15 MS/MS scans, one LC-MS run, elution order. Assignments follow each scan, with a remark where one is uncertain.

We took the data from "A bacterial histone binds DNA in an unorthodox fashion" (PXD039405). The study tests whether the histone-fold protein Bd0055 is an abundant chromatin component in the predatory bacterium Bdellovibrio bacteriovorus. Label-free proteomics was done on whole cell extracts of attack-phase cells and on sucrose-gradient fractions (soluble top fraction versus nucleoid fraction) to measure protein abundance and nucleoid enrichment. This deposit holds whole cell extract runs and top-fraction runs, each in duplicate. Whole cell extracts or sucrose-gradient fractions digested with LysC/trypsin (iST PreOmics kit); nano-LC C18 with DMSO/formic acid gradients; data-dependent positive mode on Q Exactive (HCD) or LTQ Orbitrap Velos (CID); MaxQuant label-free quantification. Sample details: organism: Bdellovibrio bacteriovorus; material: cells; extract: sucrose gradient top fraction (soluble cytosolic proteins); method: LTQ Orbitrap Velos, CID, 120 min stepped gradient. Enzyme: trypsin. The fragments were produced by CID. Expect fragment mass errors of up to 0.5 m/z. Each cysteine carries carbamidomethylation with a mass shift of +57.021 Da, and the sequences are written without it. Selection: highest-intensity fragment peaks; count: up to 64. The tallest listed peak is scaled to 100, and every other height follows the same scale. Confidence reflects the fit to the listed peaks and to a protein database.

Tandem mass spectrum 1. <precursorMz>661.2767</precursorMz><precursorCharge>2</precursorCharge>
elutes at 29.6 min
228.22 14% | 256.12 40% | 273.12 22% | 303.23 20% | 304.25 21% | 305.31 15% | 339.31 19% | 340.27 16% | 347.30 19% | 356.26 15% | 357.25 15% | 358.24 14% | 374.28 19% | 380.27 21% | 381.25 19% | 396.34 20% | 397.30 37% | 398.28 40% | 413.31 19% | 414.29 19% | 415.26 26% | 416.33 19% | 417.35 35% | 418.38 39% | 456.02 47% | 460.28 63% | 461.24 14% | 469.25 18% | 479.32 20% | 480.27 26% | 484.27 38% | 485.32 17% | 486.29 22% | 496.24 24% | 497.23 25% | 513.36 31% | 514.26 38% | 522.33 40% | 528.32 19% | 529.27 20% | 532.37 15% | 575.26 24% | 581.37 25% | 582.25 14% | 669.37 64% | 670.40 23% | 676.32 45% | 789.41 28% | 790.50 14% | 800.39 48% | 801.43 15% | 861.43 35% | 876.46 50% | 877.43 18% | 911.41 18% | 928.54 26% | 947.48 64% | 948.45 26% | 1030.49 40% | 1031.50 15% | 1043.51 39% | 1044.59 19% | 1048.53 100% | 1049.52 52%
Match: M[Oxidation]MDQMANHATR [75%]; or MM[Oxidation]DQMANHATR [25%]
Peak assignments for the first candidate: [(347.30, "y3"), (484.27, "y4"), (522.33, "y9^2 or b4"), (669.37, "y6"), (670.40, "y6 iso1"), (800.39, "y7"), (801.43, "y7 iso1"), (911.41, "y8-17"), (928.54, "y8"), (1043.51, "y9"), (1044.59, "y9 iso1")]

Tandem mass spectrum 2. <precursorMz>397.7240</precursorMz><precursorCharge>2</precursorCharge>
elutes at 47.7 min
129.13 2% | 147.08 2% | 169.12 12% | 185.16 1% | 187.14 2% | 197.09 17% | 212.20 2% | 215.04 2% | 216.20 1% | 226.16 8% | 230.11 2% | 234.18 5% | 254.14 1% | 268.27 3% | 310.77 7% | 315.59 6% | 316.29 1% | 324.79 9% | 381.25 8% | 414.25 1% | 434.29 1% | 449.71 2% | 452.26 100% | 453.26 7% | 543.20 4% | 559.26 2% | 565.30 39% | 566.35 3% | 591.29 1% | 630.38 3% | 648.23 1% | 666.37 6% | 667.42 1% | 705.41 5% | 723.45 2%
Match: AGTIAFSK [99%]
Modified residues: none; Bond coverage: 6 of 7
Peak assignments: [(147.08, "y1"), (230.11, "b3"), (234.18, "y2"), (324.79, "y6-18^2"), (381.25, "y3"), (414.25, "b5"), (452.26, "y4"), (453.26, "y4 iso1"), (543.20, "b6-18"), (565.30, "y5"), (566.35, "y5 iso1"), (630.38, "b7-18"), (666.37, "y6"), (667.42, "y6 iso1"), (705.41, "y7-18")]

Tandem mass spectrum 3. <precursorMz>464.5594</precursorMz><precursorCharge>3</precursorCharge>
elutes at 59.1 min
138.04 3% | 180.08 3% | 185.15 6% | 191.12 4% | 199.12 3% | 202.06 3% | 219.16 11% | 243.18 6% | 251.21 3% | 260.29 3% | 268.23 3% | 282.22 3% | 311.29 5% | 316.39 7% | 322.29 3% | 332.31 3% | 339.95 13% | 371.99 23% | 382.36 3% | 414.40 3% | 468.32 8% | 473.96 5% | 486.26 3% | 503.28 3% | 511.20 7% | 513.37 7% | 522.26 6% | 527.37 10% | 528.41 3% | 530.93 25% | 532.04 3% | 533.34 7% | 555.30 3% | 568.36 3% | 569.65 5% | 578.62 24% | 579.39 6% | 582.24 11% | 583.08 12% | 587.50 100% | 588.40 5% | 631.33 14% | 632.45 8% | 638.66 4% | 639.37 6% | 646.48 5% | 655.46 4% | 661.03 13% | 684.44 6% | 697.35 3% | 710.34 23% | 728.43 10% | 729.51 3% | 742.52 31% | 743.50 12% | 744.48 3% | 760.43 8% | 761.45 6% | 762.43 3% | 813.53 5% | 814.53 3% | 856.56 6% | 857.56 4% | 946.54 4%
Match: AM[Oxidation]LNGEEYAHLK [99%]
Modified residues: oxidation on M2; Bond coverage: 9 of 11
Peak assignments: [(191.12, "a2"), (219.16, "b2"), (243.18, "y2-17"), (260.29, "y2"), (332.31, "b3"), (468.32, "y4"), (486.26, "b5-17"), (503.28, "b5"), (530.93, "y9^2"), (587.50, "y10^2"), (631.33, "y5"), (632.45, "y5 iso1"), (661.03, "y11^2"), (760.43, "y6"), (946.54, "y8")]

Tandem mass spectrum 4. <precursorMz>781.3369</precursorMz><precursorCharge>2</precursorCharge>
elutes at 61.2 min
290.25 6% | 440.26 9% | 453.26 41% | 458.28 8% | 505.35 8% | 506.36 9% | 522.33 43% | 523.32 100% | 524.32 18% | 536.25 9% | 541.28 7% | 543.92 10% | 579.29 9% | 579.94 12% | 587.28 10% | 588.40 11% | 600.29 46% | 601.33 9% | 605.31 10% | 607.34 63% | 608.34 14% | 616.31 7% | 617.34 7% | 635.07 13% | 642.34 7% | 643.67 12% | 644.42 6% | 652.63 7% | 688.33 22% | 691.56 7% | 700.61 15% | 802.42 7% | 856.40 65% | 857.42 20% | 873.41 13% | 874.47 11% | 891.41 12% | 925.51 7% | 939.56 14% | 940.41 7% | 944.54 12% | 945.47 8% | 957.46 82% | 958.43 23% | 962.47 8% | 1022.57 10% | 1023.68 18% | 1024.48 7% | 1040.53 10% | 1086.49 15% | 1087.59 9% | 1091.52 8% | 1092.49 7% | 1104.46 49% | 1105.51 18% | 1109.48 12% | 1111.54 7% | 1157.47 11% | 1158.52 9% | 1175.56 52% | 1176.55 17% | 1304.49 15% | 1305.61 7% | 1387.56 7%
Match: GSIEAM[Oxidation]TNAAM[Oxidation]YDR [99%]
Modified residues: oxidation on M6 and oxidation on M11; Bond coverage: 10 of 13
Peak assignments: [(290.25, "y2"), (440.26, "b5-18"), (453.26, "y3"), (458.28, "b5"), (543.92, "y9-18^2"), (579.29, "y10-18^2"), (587.28, "b6-18"), (588.40, "y10^2"), (600.29, "y4"), (601.33, "y4 iso1"), (605.31, "b6"), (688.33, "b7-18"), (802.42, "b8-18"), (856.40, "y7"), (857.42, "y7 iso1"), (873.41, "b9-18"), (891.41, "b9"), (944.54, "b10-18"), (957.46, "y8"), (958.43, "y8 iso1"), (962.47, "b10"), (1086.49, "y9-18"), (1087.59, "y9-18 iso1"), (1091.52, "b11-18"), (1104.46, "y9"), (1105.51, "y9 iso1"), (1109.48, "b11"), (1157.47, "y10-18"), (1175.56, "y10"), (1176.55, "y10 iso1"), (1304.49, "y11"), (1305.61, "y11 iso1"), (1387.56, "b13")]

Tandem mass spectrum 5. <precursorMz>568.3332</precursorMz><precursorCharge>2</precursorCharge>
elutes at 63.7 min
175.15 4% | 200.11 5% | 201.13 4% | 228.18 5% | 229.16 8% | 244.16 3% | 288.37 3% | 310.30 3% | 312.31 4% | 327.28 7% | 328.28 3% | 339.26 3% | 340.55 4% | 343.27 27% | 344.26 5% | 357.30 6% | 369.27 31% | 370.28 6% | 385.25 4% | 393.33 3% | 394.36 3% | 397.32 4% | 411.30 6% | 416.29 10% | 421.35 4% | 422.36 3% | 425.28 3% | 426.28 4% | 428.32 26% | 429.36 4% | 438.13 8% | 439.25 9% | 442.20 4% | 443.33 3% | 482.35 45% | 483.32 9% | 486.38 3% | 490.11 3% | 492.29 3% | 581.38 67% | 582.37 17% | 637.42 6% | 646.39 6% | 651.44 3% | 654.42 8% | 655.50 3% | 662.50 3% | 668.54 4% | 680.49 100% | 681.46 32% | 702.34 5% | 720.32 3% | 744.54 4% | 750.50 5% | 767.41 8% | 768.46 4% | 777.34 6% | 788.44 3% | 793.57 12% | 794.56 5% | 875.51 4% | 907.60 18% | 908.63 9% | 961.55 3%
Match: VENIVVLGHR [99%]
Modified residues: none; Bond coverage: 8 of 9
Peak assignments: [(175.15, "y1"), (229.16, "b2"), (312.31, "y2"), (343.27, "b3"), (369.27, "y3"), (370.28, "y3 iso1"), (397.32, "y7^2"), (428.32, "a4"), (439.25, "b4-17"), (482.35, "y4"), (483.32, "y4 iso1"), (581.38, "y5"), (582.37, "y5 iso1"), (637.42, "b6-17"), (654.42, "b6"), (655.50, "b6 iso1"), (662.50, "y6-18"), (680.49, "y6"), (681.46, "y6 iso1"), (750.50, "b7-17"), (793.57, "y7"), (794.56, "y7 iso1"), (907.60, "y8"), (908.63, "y8 iso1"), (961.55, "b9")]

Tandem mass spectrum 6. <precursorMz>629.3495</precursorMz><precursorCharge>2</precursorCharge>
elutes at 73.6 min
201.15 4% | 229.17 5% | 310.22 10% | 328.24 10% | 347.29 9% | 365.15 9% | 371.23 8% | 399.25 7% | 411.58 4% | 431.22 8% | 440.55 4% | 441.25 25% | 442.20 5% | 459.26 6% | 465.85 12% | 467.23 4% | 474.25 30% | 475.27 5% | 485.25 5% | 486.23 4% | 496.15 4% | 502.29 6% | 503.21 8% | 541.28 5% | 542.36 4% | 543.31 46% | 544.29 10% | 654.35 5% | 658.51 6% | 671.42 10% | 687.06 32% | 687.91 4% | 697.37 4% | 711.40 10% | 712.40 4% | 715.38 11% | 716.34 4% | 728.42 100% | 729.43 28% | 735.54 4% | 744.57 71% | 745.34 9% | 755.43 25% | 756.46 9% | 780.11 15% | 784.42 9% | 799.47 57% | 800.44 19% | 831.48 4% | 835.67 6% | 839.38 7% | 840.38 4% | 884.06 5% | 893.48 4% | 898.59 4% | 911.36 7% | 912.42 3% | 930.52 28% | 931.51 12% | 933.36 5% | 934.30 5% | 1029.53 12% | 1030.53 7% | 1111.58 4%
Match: EVVMAGQPVTVK [99%]
Modified residues: none; Bond coverage: 7 of 11
Peak assignments: [(201.15, "a2"), (310.22, "b3-18"), (328.24, "b3"), (347.29, "y3"), (431.22, "a4"), (441.25, "b4-18"), (459.26, "b4"), (465.85, "y9^2"), (502.29, "a5"), (543.31, "y5"), (544.29, "y5 iso1"), (654.35, "y6-17"), (671.42, "y6"), (697.37, "b7-18"), (711.40, "y7-17"), (712.40, "y7-17 iso1"), (715.38, "b7"), (716.34, "b7 iso1"), (728.42, "y7"), (729.43, "y7 iso1"), (784.42, "a8"), (799.47, "y8"), (800.44, "y8 iso1"), (893.48, "b9-18"), (911.36, "b9"), (930.52, "y9"), (931.51, "y9 iso1"), (1029.53, "y10"), (1030.53, "y10 iso1")]

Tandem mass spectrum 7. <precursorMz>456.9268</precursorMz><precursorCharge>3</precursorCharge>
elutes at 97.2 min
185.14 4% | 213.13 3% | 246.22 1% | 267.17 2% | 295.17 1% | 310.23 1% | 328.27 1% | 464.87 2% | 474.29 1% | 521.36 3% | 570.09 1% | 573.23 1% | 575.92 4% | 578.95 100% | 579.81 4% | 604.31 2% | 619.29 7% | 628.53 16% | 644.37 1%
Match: IVDLFHAVGAQAK [99%]
Modified residues: none; Bond coverage: 4 of 12
Peak assignments: [(185.14, "a2"), (213.13, "b2"), (521.36, "y10^2"), (578.95, "y11^2"), (619.29, "y12-18^2"), (628.53, "y12^2"), (644.37, "y7")]

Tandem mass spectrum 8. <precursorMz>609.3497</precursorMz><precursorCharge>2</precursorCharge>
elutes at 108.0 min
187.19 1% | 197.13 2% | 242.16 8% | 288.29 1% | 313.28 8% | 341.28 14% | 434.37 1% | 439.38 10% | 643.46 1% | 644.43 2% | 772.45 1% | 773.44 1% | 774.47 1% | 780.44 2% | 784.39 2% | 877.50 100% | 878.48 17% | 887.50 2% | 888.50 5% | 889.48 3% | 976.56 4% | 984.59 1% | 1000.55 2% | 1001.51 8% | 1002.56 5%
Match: GALVPFAQSLSK [90%]
Modified residues: none; Bond coverage: 4 of 11
Peak assignments: [(242.16, "b3"), (313.28, "a4"), (341.28, "b4"), (434.37, "y4"), (439.38, "y8^2"), (877.50, "y8"), (878.48, "y8 iso1"), (976.56, "y9"), (984.59, "b10")]

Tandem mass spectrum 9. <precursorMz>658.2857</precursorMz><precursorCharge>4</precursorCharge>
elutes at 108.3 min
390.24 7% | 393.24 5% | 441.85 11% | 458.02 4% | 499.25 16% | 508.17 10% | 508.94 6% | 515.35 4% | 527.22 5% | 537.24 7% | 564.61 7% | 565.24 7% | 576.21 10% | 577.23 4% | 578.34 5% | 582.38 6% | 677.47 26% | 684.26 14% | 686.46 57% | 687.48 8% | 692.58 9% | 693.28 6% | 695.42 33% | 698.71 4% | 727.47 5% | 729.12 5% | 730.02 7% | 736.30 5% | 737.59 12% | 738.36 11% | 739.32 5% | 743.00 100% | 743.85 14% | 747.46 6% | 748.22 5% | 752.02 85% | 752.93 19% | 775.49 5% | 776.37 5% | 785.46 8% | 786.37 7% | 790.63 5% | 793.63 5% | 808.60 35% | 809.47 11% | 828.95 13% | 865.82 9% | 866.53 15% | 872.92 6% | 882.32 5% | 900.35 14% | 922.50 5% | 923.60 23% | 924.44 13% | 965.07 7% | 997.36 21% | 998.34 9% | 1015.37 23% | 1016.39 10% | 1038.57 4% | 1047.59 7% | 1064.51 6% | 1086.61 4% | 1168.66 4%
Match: DAGIHHMYEM[Oxidation]STLIDDTM[Oxidation]FNEK [55%]; or DAGIHHM[Oxidation]YEMSTLIDDTM[Oxidation]FNEK [35%]
Peak assignments for the first candidate: [(390.24, "y3"), (508.17, "y8^2"), (537.24, "y4"), (684.26, "y5"), (686.46, "b12-18^2"), (695.42, "b12^2"), (743.00, "b13-18^2"), (752.02, "b13^2"), (785.46, "y6"), (808.60, "b14^2"), (828.95, "b21^3"), (865.82, "b15^2"), (882.32, "y7-18"), (900.35, "y7"), (923.60, "b16^2"), (997.36, "y8-18"), (998.34, "y8-18 iso1"), (1015.37, "y8"), (1016.39, "y8 iso1"), (1047.59, "b18^2")]

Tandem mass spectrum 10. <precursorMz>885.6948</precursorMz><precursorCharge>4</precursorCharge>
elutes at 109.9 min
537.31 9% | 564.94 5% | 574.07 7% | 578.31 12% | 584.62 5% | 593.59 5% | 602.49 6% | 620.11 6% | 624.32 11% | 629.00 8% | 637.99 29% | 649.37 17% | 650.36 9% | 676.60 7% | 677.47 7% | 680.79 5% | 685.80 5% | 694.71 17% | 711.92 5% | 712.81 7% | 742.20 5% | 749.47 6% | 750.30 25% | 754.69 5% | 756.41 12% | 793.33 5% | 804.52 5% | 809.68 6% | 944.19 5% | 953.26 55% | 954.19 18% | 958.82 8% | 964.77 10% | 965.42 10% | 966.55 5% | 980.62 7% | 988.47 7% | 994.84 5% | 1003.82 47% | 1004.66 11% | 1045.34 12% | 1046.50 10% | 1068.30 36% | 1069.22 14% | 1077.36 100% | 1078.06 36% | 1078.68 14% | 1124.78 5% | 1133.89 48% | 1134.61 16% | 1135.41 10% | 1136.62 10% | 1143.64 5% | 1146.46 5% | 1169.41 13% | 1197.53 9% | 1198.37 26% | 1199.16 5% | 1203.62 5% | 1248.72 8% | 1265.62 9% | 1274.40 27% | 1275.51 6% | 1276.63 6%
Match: AIHAGQAPDPSTGAIM[Oxidation]TPVYLTSTYVQESPGVHK [90%]
Modified residues: oxidation on M16; Bond coverage: 13 of 33
Peak assignments: [(537.31, "y5"), (578.31, "b6"), (624.32, "y6"), (637.99, "b14^2"), (649.37, "b7"), (650.36, "b7 iso1"), (694.71, "b15^2"), (756.41, "y20^3"), (953.26, "y17^2"), (964.77, "y27^3"), (980.62, "y9"), (1003.82, "y18^2"), (1045.34, "b11"), (1046.50, "b11 iso1"), (1077.36, "y19^2"), (1133.89, "y20^2"), (1143.64, "y10"), (1146.46, "b12"), (1169.41, "y21^2"), (1197.53, "y22^2"), (1203.62, "b13"), (1274.40, "b14"), (1275.51, "b14 iso1")]

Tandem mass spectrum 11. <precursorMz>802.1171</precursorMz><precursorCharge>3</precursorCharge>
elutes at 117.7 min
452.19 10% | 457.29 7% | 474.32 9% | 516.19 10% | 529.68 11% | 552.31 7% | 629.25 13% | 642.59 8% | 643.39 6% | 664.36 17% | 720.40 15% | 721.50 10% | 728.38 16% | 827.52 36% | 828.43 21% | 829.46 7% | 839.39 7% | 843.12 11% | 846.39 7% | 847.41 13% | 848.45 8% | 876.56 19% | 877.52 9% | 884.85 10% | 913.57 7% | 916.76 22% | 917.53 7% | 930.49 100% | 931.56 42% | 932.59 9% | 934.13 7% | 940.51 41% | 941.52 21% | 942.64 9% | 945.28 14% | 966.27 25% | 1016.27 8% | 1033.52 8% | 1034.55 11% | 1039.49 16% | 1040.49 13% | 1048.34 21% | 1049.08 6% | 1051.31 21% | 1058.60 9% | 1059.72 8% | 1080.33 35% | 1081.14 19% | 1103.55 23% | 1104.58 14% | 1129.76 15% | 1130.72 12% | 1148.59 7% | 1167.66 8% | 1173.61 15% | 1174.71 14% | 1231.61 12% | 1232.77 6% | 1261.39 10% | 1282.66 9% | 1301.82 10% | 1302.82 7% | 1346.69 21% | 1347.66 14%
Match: M[Oxidation]RPDLVVLYQDKPIFVVEVK [99%]
Modified residues: oxidation on M1; Bond coverage: 15 of 19
Peak assignments: [(457.29, "y4-17"), (474.32, "y4"), (516.19, "b4"), (552.31, "b9^2"), (629.25, "b5"), (642.59, "y11-18^2"), (720.40, "y6"), (728.38, "b6"), (827.52, "b7"), (828.43, "b7 iso1"), (843.12, "b14^2"), (913.57, "y8-17"), (916.76, "b15^2"), (930.49, "y8"), (931.56, "y8 iso1"), (940.51, "b8"), (941.52, "b8 iso1"), (945.28, "y16^2"), (966.27, "b16^2"), (1051.31, "y18^2"), (1058.60, "y9"), (1059.72, "y9 iso1"), (1080.33, "b18^2"), (1103.55, "b9"), (1104.58, "b9 iso1"), (1129.76, "b19^2"), (1173.61, "y10"), (1174.71, "y10 iso1"), (1231.61, "b10"), (1232.77, "b10 iso1"), (1301.82, "y11"), (1302.82, "y11 iso1"), (1346.69, "b11"), (1347.66, "b11 iso1")]

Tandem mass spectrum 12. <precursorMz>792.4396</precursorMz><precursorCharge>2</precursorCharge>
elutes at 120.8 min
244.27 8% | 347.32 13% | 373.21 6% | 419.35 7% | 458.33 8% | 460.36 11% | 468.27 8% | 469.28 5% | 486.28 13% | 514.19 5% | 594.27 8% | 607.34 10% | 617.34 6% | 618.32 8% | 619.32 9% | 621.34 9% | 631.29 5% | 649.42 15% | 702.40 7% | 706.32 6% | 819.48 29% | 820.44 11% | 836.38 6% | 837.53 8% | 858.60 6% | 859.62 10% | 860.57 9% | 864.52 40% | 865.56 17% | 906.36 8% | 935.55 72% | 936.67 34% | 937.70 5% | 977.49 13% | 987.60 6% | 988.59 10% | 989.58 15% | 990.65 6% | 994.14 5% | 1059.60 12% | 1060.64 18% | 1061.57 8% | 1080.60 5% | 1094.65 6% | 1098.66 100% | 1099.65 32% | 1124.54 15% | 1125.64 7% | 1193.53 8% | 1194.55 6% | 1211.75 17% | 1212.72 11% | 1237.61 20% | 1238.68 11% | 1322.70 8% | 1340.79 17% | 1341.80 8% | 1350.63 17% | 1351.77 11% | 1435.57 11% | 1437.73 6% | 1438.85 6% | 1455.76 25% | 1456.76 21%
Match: KDEIYAVSAFILSK [99%]
Modified residues: none; Bond coverage: 12 of 13
Peak assignments: [(244.27, "b2"), (347.32, "y3"), (373.21, "b3"), (458.33, "a4"), (460.36, "y4"), (468.27, "b4-18"), (486.28, "b4"), (607.34, "y5"), (619.32, "b11^2"), (621.34, "a5"), (631.29, "b5-18"), (649.42, "b5"), (702.40, "b6-18"), (819.48, "b7"), (820.44, "b7 iso1"), (864.52, "y8"), (865.56, "y8 iso1"), (906.36, "b8"), (935.55, "y9"), (936.67, "y9 iso1"), (977.49, "b9"), (1080.60, "y10-18"), (1098.66, "y10"), (1099.65, "y10 iso1"), (1124.54, "b10"), (1125.64, "b10 iso1"), (1211.75, "y11"), (1212.72, "y11 iso1"), (1237.61, "b11"), (1238.68, "b11 iso1"), (1322.70, "y12-18 or a12"), (1340.79, "y12"), (1341.80, "y12 iso1"), (1350.63, "b12"), (1351.77, "b12 iso1"), (1455.76, "y13"), (1456.76, "y13 iso1")]

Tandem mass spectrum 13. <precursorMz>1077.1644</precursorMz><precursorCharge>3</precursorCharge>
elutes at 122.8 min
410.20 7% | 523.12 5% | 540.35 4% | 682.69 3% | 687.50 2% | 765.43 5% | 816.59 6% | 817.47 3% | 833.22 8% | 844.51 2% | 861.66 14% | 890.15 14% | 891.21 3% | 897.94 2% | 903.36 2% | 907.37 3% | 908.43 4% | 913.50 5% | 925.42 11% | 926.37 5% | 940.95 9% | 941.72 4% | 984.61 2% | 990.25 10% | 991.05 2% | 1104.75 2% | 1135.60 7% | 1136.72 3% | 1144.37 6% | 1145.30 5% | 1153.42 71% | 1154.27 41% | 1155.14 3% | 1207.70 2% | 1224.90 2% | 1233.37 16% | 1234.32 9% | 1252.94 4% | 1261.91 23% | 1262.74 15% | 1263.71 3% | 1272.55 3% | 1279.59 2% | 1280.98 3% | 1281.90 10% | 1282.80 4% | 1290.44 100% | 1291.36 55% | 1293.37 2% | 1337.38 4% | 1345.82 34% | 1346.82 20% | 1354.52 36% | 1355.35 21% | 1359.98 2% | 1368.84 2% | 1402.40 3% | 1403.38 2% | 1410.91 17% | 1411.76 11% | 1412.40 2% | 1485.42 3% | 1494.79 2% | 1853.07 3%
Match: DFM[Oxidation]IQGGCPLGTGTGGPGFRFEDEFPAGAPK [99%]
Modified residues: oxidation on M3; Bond coverage: 15 of 30
Peak assignments: [(410.20, "b3"), (540.35, "y6"), (687.50, "y7"), (765.43, "b7"), (816.59, "y8"), (817.47, "y8 iso1"), (833.22, "y15^2"), (861.66, "y16^2"), (890.15, "y17^2"), (903.36, "y27^3"), (907.37, "b8-18"), (908.43, "b8-17"), (913.50, "y9-18"), (925.42, "b8"), (926.37, "b8 iso1"), (940.95, "y18^2 or y28^3"), (990.25, "y29^3"), (1104.75, "y22^2"), (1135.60, "b10"), (1136.72, "b10 iso1"), (1153.42, "y23^2"), (1233.37, "y24^2"), (1261.91, "y25^2"), (1290.44, "y26^2"), (1345.82, "b25^2"), (1354.52, "y27^2"), (1410.91, "y28^2")]

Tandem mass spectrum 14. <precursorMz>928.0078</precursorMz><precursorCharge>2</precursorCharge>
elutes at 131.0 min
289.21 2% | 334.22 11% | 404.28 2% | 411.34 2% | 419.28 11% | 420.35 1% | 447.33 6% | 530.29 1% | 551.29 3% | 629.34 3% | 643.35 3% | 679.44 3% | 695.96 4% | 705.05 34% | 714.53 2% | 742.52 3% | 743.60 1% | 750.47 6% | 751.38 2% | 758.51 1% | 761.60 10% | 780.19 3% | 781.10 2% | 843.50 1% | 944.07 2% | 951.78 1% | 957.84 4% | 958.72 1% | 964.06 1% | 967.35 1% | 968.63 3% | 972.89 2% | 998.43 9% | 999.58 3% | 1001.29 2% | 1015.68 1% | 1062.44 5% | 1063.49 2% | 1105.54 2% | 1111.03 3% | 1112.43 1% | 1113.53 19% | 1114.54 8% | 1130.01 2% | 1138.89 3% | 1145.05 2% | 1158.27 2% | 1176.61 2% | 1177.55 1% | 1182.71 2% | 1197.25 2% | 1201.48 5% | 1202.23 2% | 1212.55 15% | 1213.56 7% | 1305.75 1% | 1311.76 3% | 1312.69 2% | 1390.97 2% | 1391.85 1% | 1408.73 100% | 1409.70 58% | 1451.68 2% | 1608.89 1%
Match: LGYIPVVDTFAQFGVTK [99%]
Modified residues: none; Bond coverage: 10 of 16
Peak assignments: [(334.22, "b3"), (404.28, "y4"), (419.28, "a4"), (447.33, "b4"), (551.29, "y5"), (643.35, "b6"), (679.44, "y6"), (695.96, "y13-18^2"), (705.05, "y13^2"), (742.52, "b7"), (743.60, "b7 iso1"), (750.47, "y7"), (751.38, "y7 iso1"), (761.60, "y14^2"), (998.43, "y9"), (999.58, "y9 iso1"), (1113.53, "y10"), (1114.54, "y10 iso1"), (1176.61, "b11"), (1177.55, "b11 iso1"), (1212.55, "y11"), (1213.56, "y11 iso1"), (1311.76, "y12"), (1312.69, "y12 iso1"), (1408.73, "y13"), (1409.70, "y13 iso1")]

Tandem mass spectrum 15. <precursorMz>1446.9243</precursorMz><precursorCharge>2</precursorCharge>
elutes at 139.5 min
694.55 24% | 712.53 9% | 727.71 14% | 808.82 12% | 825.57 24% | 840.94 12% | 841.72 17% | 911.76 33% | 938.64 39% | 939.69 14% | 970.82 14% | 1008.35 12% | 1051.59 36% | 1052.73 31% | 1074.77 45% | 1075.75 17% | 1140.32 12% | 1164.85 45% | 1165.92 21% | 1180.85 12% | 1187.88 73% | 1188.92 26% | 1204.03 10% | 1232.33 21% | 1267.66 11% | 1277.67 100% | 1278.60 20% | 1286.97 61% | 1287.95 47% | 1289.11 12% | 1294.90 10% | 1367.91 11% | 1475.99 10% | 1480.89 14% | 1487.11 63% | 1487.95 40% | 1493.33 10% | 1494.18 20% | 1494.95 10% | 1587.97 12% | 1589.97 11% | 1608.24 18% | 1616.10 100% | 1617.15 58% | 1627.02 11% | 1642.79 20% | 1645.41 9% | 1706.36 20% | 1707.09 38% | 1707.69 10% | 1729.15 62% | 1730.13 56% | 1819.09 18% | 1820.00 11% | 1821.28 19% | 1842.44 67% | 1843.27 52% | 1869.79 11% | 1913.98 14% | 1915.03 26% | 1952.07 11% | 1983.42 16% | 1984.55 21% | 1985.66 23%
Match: LLIPM[Oxidation]ILGLALIESLVIYALIIALGLK [90%]
Modified residues: oxidation on M5; Bond coverage: 10 of 26
Peak assignments: [(727.71, "y7"), (808.82, "y15^2"), (911.76, "y9"), (1074.77, "y10"), (1075.75, "y10 iso1"), (1164.85, "b11"), (1165.92, "b11 iso1"), (1187.88, "y11"), (1188.92, "y11 iso1"), (1277.67, "y24^2"), (1286.97, "y12"), (1287.95, "y12 iso1"), (1475.99, "b14-18"), (1487.11, "y14"), (1487.95, "y14 iso1"), (1616.10, "y15"), (1617.15, "y15 iso1"), (1729.15, "y16"), (1730.13, "y16 iso1"), (1819.09, "b17"), (1820.00, "b17 iso1"), (1842.44, "y17"), (1843.27, "y17 iso1")]